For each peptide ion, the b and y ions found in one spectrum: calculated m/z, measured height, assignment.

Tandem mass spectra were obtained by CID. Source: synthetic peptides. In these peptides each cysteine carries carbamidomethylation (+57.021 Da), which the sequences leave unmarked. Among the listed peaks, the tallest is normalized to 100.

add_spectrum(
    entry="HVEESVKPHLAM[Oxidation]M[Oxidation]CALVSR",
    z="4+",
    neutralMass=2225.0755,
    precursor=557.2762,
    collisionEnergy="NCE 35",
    peak_list=[(474.30, 100, "y4"), (545.34, 58, "y5"), (458.90, 53, "b12^3+"), (361.22, 50, "y3"), (584.93, 39, "b15^3+"), (522.27, 36, "b9^2+"), (500.22, 28, "y8^2+"), (687.85, 24, "b12^2+"), (705.37, 23, "y6"), (876.90, 20, "b15^2+"), (709.34, 17, "y12^2+"), (578.81, 16, "b10^2+"), (614.33, 15, "b11^2+"), (761.36, 15, "b13^2+"), (409.89, 15, "b11^3+"), (681.32, 15, "b6"), (697.01, 15, "y18^3+"), (262.15, 14, "y2"), (663.99, 14, "y17^3+"), (426.71, 14, "y7^2+"), (535.74, 12, "y9^2+"), (237.13, 11, "b2"), (592.29, 10, "y10^2+"), (620.98, 9, "y16^3+"), (495.22, 9, "b4"), (622.63, 9, "b16^3+"), (655.65, 9, "b17^3+"), (577.96, 7, "y15^3+"), (852.41, 7, "y7"), (841.38, 7, "b14^2+"), (348.51, 6, "b9^3+"), (582.25, 6, "b5"), (933.44, 6, "b16^2+"), (386.21, 6, "b10^3+"), (809.42, 5, "b7"), (515.93, 4, "y13^3+"), (773.39, 4, "y13^2+"), (353.19, 4, "y6^2+"), (473.23, 4, "y12^3+"), (366.18, 3, "b3"), (175.12, 3, "y1"), (440.88, 2, "y11^3+"), (999.44, 2, "y8"), (660.81, 2, "y11^2+"), (684.66, 2, "b18^3+"), (341.16, 2, "b6^2+"), (453.74, 1, "b8^2+"), (822.92, 1, "y14^2+"), (405.21, 1, "b7^2+"), (906.47, 1, "b8"), (273.17, 1, "y5^2+"), (866.44, 1, "y15^2+"), (181.11, 1, "y3^2+"), (1070.48, 1, "y9"), (1043.53, 1, "b9"), (248.11, 1, "b4^2+"), (995.48, 1, "y17^2+"), (1183.56, 1, "y10"), (1156.61, 1, "b10"), (930.96, 1, "y16^2+"), (302.83, 1, "b8^3+"), (1026.49, 1, "b18^2+")]
)

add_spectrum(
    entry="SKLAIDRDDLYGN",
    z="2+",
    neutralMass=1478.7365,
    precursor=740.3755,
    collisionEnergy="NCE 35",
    peak_list=[(645.84, 100, "b11^2+"), (674.35, 61, "b12^2+"), (1127.61, 37, "b10"), (1264.62, 23, "y11"), (1014.52, 23, "b9"), (1151.53, 22, "y10"), (967.41, 22, "y8"), (852.38, 18, "y7"), (1080.50, 17, "y9"), (628.37, 13, "b6"), (564.31, 12, "b10^2+"), (899.49, 12, "b8"), (513.34, 9, "b5"), (353.15, 8, "y3"), (400.26, 7, "b4"), (1290.67, 6, "b11"), (329.22, 5, "b3"), (507.76, 5, "b9^2+"), (784.47, 4, "b7"), (466.23, 4, "y4"), (696.28, 3, "y6"), (696.86, 3, "y12^2+"), (1347.69, 2, "b12"), (581.26, 2, "y5"), (216.13, 2, "b2"), (450.25, 1, "b8^2+"), (392.74, 1, "b7^2+"), (576.27, 1, "y10^2+")]
)

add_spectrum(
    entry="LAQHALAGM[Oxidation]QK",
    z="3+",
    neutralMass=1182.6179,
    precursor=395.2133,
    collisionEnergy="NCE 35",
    peak_list=[(500.26, 100, "y9^2+"), (535.77, 71, "y10^2+"), (550.27, 56, "y5"), (479.23, 33, "y4"), (317.69, 28, "b6^2+"), (185.13, 24, "b2"), (436.23, 13, "y8^2+"), (367.70, 12, "y7^2+"), (353.21, 12, "b7^2+"), (521.28, 11, "b5"), (275.64, 10, "y5^2+"), (663.35, 9, "y6"), (634.37, 8, "b6"), (450.25, 7, "b4"), (261.15, 6, "b5^2+"), (734.39, 5, "y7"), (422.21, 4, "y3"), (519.26, 3, "b10^2+"), (225.63, 3, "b4^2+"), (381.72, 3, "b8^2+"), (332.18, 2, "y6^2+"), (313.19, 2, "b3"), (147.11, 1, "y1"), (240.12, 1, "y4^2+"), (455.23, 1, "b9^2+"), (705.40, 1, "b7"), (871.45, 1, "y8"), (138.09, 1, "y2^2+"), (909.46, 1, "b9"), (762.43, 1, "b8")]
)

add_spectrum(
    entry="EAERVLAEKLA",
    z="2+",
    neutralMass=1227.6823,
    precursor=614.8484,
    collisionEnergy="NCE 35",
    peak_list=[(570.32, 100, "b10^2+"), (898.46, 41, "b8"), (1026.56, 26, "b9"), (698.38, 21, "b6"), (769.42, 15, "b7"), (899.57, 14, "y8"), (550.33, 8, "y10^2+"), (331.23, 8, "y3"), (644.40, 7, "y6"), (531.31, 7, "y5"), (585.30, 6, "b5"), (513.78, 6, "b9^2+"), (450.29, 6, "y8^2+"), (486.23, 5, "b4"), (203.14, 4, "y2"), (460.28, 4, "y4"), (1099.65, 2, "y10"), (1028.61, 1, "y9"), (201.09, 1, "b2"), (372.24, 1, "y7^2+"), (743.47, 1, "y7"), (330.13, 1, "b3"), (293.15, 1, "b5^2+"), (385.21, 1, "b7^2+"), (266.16, 1, "y5^2+"), (1139.64, 1, "b10")]
)

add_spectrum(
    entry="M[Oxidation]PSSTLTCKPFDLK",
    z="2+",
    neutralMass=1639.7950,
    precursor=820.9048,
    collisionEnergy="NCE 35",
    peak_list=[(1381.61, 100, "b12"), (619.34, 80, "y5"), (1008.52, 72, "y8"), (698.86, 67, "y12^2+"), (747.39, 57, "y13^2+"), (747.44, 57, "y6"), (747.85, 57, "b13^2+"), (691.31, 52, "b12^2+"), (260.20, 37, "y2"), (907.47, 32, "y7"), (1121.60, 31, "y9"), (1222.65, 27, "y10"), (1309.68, 27, "y11"), (1022.46, 26, "b9"), (655.34, 19, "y11^2+"), (633.29, 16, "b6"), (1494.70, 14, "b13"), (1396.71, 12, "y12"), (419.16, 12, "b4"), (520.21, 11, "b5"), (375.22, 9, "y3"), (1266.59, 8, "b11"), (560.26, 7, "b10^2+"), (522.29, 7, "y4"), (894.37, 6, "b8"), (1119.52, 6, "b10"), (611.83, 6, "y10^2+"), (1493.77, 6, "y13"), (245.10, 6, "b2"), (561.30, 5, "y9^2+"), (332.13, 4, "b3"), (454.24, 2, "y7^2+")]
)

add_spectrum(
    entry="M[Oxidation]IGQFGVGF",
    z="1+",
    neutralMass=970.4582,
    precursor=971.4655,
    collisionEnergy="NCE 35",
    peak_list=[(749.37, 100, "b7"), (806.39, 79, "b8"), (593.28, 26, "b5"), (711.35, 24, "y7"), (824.43, 16, "y8"), (526.27, 14, "y5"), (650.30, 12, "b6"), (446.21, 12, "b4"), (654.32, 5, "y6"), (318.15, 2, "b3"), (379.20, 1, "y4"), (322.18, 1, "y3")]
)